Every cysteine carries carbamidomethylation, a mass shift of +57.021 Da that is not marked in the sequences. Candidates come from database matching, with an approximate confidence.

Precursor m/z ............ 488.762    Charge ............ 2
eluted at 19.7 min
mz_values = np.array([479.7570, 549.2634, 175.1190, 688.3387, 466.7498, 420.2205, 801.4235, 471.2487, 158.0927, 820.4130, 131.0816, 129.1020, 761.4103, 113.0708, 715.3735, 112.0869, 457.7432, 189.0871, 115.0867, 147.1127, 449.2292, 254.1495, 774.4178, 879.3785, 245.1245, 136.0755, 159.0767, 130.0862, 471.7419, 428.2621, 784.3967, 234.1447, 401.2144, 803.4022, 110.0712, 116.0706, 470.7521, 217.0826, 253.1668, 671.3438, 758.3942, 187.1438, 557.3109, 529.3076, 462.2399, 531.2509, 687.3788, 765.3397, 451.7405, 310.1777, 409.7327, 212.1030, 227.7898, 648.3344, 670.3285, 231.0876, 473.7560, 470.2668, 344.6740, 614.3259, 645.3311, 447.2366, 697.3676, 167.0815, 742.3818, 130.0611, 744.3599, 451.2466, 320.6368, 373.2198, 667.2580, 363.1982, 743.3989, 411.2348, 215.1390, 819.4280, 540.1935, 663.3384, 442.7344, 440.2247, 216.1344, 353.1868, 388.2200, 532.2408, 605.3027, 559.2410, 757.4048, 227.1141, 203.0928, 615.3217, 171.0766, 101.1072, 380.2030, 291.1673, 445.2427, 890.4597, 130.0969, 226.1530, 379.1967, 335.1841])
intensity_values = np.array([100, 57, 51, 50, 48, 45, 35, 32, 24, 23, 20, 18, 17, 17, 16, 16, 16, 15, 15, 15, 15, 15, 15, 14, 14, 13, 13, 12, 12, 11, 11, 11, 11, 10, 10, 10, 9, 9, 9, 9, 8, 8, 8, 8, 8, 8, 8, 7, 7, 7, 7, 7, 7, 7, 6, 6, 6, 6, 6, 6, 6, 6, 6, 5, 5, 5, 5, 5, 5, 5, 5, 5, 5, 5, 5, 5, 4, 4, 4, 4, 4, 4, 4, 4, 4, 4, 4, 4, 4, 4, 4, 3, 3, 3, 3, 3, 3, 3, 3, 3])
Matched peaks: {"y1": 175.1190, "y3": 363.1982, "y4": 420.2205, "y5": 549.2634, "y6²⁺": 353.1868, "y7²⁺": 409.7327, "b2": 159.0767, "b4": 428.2621, "b6": 614.3259, "b7": 715.3735, "y1-NH3": 158.0927, "y2-NH3": 245.1245, "y5-H2O": 531.2509, "y5-NH3": 532.2408, "y6-NH3": 688.3387, "y6-NH3²⁺": 344.6740, "y7-NH3": 801.4235, "y7-NH3²⁺": 401.2144, "y8-H2O²⁺": 451.2466, "y8-NH3²⁺": 451.7405, "b3-H2O": 254.1495, "b4-NH3": 411.2348, "b7-H2O": 697.3676, "b8-H2O": 784.3967, "a2": 131.0816, "a7": 687.3788, "p-H2O²⁺": 479.7570, "int(TS-H2O)": 171.0766, "int(TL-CO)": 187.1438, "int(TS)": 189.0871, "int(TL)": 215.1390, "immonium R-NH3": 112.0869}
Ranking:
* GTLREGTSR	99%
PTMs: none | Molecular formula: C38H69N15O15 | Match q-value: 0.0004 | From protein: Alcohol dehydrogenase 1 (Adh1, P00329) | Residues: 122-130

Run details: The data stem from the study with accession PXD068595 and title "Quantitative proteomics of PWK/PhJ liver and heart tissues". The specimen is from Mus musculus. Sample conditions: strain: PWK/PhJ; material: heart. Enzymatic digestion was performed using trypsin. Data were collected with HCD fragmentation on Orbitrap Exploris 480.